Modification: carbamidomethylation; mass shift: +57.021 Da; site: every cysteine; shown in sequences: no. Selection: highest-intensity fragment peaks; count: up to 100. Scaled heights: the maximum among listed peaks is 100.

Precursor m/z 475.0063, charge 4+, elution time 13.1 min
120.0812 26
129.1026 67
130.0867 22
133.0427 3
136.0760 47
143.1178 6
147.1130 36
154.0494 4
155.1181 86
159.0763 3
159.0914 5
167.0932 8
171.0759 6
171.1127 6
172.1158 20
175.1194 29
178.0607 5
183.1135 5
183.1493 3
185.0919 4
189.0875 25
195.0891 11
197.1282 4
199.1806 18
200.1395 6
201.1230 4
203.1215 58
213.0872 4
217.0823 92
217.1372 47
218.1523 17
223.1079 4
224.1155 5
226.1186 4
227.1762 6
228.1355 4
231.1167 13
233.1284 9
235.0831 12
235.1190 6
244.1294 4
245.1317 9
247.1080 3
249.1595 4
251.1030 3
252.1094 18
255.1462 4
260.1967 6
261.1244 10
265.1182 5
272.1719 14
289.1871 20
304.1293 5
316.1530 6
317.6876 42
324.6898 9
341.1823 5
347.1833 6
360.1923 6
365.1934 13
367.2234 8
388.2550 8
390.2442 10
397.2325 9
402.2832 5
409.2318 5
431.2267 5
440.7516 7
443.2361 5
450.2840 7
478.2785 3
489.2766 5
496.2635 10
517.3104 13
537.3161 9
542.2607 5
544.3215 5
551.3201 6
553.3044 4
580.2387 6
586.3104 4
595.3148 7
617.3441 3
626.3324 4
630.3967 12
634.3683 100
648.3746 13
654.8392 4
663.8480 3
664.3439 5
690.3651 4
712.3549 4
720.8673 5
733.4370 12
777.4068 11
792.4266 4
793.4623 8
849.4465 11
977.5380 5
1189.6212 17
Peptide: VMILNHPDKGGSPYVAAK
Confidence: secure, 99%
Bonds covered: 14 of 17 | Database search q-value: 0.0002 | Protein match: DnaJ homolog subfamily C member 15 (DNAJC15, Q9Y5T4) | Position in protein: 119-136 | Organism: Homo sapiens | Neutral mass: 1895.996 Da | Stretches of unproven order: V1-M2, P7-D8, G11-S12
Marked peaks:
ion	m/z
y1-H2O	129.1026
y1-NH3	130.0867
immonium Y	136.0760
y1	147.1130
y2-H2O	200.1395
y2-NH3	201.1230
a2	203.1215
y2	218.1523
b2	231.1167
y3	289.1871
y6 2+	324.6898
int PDK	341.1823
int PYV	360.1923
int LNH	365.1934
y4	388.2550
int PYVA	431.2267
int ILNH	478.2785
y10 2+	489.2766
int PDKGGS	542.2607
y5	551.3201
y12-H2O 2+	586.3104
y12 2+	595.3148
y6	648.3746
y13-H2O 2+	654.8392
y13 2+	663.8480
y13 2+ M+1	664.3439
y14-NH3 2+	712.3549
y14 2+	720.8673
y15 2+	777.4068
y8	792.4266
y9	849.4465
y10	977.5380
y12	1189.6212

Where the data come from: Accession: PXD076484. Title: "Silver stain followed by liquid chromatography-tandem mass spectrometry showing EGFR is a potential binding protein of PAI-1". Sampled organism(s): Homo sapiens. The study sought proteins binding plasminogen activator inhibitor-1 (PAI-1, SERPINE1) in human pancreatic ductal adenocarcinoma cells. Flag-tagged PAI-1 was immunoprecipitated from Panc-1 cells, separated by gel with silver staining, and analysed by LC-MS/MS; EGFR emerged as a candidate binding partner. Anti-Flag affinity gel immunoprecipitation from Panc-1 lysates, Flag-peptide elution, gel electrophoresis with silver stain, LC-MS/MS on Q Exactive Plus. The sample: strain: Panc-1; material: pancreatic ductal adenocarcinoma cells; treatment: pull-down with bait Flag-PAI-1; extract: anti-Flag immunoprecipitate. The digest was prepared with trypsin. Instrument: Q Exactive Plus, HCD.